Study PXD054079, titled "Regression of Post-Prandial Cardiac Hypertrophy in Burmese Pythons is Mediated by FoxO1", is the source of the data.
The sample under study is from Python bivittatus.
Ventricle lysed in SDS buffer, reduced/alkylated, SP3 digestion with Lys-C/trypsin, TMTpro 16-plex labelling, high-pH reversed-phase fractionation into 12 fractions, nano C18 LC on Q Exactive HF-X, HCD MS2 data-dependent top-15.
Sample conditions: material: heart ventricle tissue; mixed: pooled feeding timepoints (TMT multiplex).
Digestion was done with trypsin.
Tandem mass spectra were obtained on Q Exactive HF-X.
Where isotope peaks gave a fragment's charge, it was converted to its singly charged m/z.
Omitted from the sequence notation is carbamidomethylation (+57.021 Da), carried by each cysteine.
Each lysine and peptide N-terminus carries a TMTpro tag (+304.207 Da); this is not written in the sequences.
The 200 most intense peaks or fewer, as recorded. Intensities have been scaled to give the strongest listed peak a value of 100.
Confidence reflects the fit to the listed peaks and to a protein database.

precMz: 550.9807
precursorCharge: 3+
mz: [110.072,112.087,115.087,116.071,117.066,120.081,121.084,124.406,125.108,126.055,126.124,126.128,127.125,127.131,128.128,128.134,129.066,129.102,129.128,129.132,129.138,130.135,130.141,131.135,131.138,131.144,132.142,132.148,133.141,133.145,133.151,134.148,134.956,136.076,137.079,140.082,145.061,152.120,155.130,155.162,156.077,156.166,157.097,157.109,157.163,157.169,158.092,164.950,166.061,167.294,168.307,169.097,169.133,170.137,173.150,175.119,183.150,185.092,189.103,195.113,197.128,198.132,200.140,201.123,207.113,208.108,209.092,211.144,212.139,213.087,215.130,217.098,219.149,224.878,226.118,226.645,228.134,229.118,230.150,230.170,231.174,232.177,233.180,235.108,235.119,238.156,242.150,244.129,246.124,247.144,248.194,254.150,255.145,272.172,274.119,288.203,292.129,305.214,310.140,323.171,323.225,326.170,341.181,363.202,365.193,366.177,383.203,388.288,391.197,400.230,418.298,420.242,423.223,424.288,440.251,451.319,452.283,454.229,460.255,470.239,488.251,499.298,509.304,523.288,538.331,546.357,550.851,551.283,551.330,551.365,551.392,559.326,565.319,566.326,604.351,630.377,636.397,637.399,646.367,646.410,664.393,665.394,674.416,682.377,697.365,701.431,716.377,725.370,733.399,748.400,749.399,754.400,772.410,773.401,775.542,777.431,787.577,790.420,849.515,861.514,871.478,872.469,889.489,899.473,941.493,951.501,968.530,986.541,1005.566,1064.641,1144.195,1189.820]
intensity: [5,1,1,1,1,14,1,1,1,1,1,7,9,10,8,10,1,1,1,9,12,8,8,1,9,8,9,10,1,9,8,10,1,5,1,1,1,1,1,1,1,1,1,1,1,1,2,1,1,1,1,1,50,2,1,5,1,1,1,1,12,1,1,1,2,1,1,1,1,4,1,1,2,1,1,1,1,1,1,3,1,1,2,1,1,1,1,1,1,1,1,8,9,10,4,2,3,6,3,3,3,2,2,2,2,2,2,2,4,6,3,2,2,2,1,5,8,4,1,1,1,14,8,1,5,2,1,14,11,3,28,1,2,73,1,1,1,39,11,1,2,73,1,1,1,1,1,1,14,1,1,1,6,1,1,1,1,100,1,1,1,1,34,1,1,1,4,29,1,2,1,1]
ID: FGGVPVGSFVQPR
Est. probability: 99%
PTMs: only the fixed ones | Chemical formula: C71[13C]7H120N18[15N]2O19 | Monoisotopic mass: 1649.9214 Da | Error: -0.7 ppm | Intensity explained: 82% | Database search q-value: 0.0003 | Protein: Glycogen debranching enzyme (AGL, A0A9F2NVA4) | Precursor neutral mass: 1649.920 Da | Order not fixed by the main ion series: none
Ions assigned: 175.119 = y1, 272.172 = y2, 400.230 = y3, 499.298 = y4, 646.367 = y5, 733.399 = y6, 790.420 = y7, 889.489 = y8, 986.541 = y9, 452.283 = b1, 509.304 = b2, 566.326 = b3, 665.394 = b4, 861.514 = b6, 1005.566 = b8, 157.109 = y1-18, 158.092 = y1-17, 255.145 = y2-17, 383.203 = y3-17, 716.377 = y6-17, 772.410 = y7-18, 773.401 = y7-17, 871.478 = y8-18, 872.469 = y8-17, 968.530 = y9-18, 424.288 = a1, 538.331 = a3, 637.399 = a4, 117.066 = int GS-28, 129.102 = int GV-28, 145.061 = int GS, 157.097 = int GV, 169.133 = int VP-28, 197.128 = int VP, 200.140 = int VQ-28, 207.113 = int SF-28, 217.098 = int SF-18, 219.149 = int FV-28, 226.118 = int QP, 228.134 = int VQ, 235.108 = int SF, 244.129 = int VGS, 247.144 = int FV, 254.150 = int GVP, 274.119 = int GSF-18, 292.129 = int GSF, 341.181 = int PVGS, 391.197 = int VGSF, 488.251 = int PVGSF, 112.087 = R-17 immonium, 120.081 = F immonium, 305.214 = tag ion, 126.124 = reporter, 126.128 = reporter, 127.125 = reporter, 127.131 = reporter, 128.128 = reporter, 128.134 = reporter, 129.128 = reporter, 129.132 = reporter, 129.138 = reporter, 130.135 = reporter, 130.141 = reporter, 131.135 = reporter, 131.138 = reporter, 131.144 = reporter, 132.142 = reporter, 132.148 = reporter, 133.141 = reporter, 133.145 = reporter, 133.151 = reporter, 134.148 = reporter, 121.084 = F immonium 13C, 170.137 = int VP-28 13C, 198.132 = int VP 13C